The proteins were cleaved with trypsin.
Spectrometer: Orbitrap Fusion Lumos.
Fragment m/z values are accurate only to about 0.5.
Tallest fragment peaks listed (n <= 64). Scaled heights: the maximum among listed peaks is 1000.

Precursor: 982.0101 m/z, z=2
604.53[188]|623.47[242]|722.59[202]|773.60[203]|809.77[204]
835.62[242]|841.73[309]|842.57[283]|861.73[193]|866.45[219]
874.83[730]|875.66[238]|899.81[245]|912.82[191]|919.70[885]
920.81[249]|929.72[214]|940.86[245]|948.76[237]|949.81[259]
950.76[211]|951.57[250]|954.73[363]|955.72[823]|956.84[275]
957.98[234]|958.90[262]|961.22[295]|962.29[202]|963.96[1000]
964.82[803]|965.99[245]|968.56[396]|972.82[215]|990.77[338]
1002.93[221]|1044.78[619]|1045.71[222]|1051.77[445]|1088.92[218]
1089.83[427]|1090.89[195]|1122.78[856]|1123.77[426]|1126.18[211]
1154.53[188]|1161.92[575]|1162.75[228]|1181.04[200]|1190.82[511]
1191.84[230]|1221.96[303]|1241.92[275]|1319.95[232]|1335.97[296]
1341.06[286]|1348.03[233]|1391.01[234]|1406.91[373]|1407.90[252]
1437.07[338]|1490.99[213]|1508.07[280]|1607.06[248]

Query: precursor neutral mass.
In daltons, 1962.006, from (m/z − 1.00728) × 2.

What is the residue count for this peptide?
A total of 18 residues.

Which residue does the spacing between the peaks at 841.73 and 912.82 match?
The two peaks differ by 71.09; this matches alanine (A), residue mass 71.04.

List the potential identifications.
TIIQATNVASEIVDTMEK [0.99]

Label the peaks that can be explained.
y5 (623.47), y6 (722.59), y7 (835.62), b8 (841.73), b9 (912.82), y9 (1051.77), y10 (1122.78), y10 isotope (1123.77), y11 (1221.96), b12 (1241.92), y12 (1335.97), b13 (1341.06), y13 (1437.07), y14-NH3 (1490.99), y14 (1508.07)

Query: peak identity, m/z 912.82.
Peak m/z 912.82 -> b9: the first 9 residues (TIIQATNVA), charge 1+.